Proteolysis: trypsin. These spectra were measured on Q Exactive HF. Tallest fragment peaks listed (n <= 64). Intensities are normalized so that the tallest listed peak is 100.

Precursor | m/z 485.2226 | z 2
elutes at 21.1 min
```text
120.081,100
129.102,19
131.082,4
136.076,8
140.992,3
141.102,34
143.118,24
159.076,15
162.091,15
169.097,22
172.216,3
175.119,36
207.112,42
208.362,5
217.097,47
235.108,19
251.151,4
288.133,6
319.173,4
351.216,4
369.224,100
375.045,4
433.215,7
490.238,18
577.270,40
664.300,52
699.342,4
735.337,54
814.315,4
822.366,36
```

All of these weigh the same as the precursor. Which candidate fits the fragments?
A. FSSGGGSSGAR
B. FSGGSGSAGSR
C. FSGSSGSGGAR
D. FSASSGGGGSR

The answer is D, FSASSGGGGSR. How many b and y ions does each candidate match? 4 for A, 5 for B, 4 for C and 9 for D.

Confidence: very high
Peak assignments: 120.081 = immonium F, 735.337 = y9, 664.300 = y8, 217.097 = b2-H2O, 207.112 = a2, 577.270 = y7, 822.366 = y10, 175.119 = y1, 235.108 = b2, 490.238 = y6, 159.076 = int SA, 433.215 = y5, 288.133 = b3-H2O, 131.082 = int SA-CO, 319.173 = y3